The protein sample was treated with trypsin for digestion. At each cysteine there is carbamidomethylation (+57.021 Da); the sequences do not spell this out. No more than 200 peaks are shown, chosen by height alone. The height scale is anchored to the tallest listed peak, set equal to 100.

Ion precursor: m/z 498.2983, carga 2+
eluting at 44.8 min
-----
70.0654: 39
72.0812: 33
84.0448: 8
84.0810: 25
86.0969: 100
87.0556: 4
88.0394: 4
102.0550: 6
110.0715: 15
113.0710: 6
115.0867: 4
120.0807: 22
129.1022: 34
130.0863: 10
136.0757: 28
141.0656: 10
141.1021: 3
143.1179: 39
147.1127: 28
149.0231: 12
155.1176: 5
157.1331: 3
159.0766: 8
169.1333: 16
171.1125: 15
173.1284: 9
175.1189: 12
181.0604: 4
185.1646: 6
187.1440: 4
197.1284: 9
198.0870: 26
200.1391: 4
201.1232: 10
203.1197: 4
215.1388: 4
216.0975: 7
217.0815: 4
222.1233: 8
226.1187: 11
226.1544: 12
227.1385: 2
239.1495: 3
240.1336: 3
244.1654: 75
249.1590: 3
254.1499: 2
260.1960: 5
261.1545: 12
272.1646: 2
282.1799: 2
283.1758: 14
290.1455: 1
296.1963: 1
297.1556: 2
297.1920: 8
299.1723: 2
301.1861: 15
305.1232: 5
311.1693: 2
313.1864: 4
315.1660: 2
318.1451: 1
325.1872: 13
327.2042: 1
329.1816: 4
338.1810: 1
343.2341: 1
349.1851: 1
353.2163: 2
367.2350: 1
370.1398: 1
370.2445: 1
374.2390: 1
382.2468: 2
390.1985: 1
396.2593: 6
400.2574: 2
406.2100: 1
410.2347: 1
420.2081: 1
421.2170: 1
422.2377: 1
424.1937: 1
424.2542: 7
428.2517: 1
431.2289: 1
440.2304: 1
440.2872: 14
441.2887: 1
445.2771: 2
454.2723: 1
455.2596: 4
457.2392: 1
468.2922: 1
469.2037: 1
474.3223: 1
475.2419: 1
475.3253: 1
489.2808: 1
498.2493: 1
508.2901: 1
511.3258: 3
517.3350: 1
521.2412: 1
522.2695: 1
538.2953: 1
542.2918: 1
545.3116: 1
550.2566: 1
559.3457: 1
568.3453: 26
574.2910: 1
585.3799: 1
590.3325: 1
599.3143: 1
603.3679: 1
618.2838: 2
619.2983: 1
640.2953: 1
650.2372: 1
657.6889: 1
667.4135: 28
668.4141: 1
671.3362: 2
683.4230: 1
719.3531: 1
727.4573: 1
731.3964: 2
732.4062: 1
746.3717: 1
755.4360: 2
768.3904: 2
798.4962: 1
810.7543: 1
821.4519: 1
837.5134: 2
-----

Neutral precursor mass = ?
It comes to 994.582 Da, via (m/z − 1.00728) × 2.

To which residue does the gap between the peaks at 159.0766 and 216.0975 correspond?
The separation is 57.0209, consistent with glycine (G) at residue mass 57.0215.

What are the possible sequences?
GTGIVGAPVPK
Match confidence: secure, 99%
Other candidates: none

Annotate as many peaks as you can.
70.0654: imm P
72.0812: imm V
84.0810: imm K-NH3
86.0969: imm L/I
129.1022: y1-H2O
130.0863: y1-NH3
141.0656: b2-H2O
143.1179: internal-GI-CO
147.1127: y1
159.0766: b2
169.1333: internal-PV-CO
171.1125: internal-GI
197.1284: internal-PV
198.0870: b3-H2O
216.0975: b3
226.1187: internal-GAP
226.1544: y2-H2O
227.1385: y2-NH3
244.1654: y2
301.1861: a4
311.1693: b4-H2O
325.1872: internal-VGAP
327.2042: internal-GIVG
329.1816: b4
343.2341: y3
400.2574: a5
428.2517: b5
440.2872: y4
441.2887: y4 isotope
511.3258: y5
538.2953: b7-H2O
568.3453: y6
667.4135: y7
668.4141: y7 isotope
837.5134: y9

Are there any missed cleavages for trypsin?
None.

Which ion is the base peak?
Peak m/z 86.0969 -> imm L/I: the immonium ion of leucine or isoleucine.

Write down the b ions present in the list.
b2, b3, b4 and b5.

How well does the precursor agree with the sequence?
The deviation from the calculated m/z of 498.2978 is +0.9 ppm.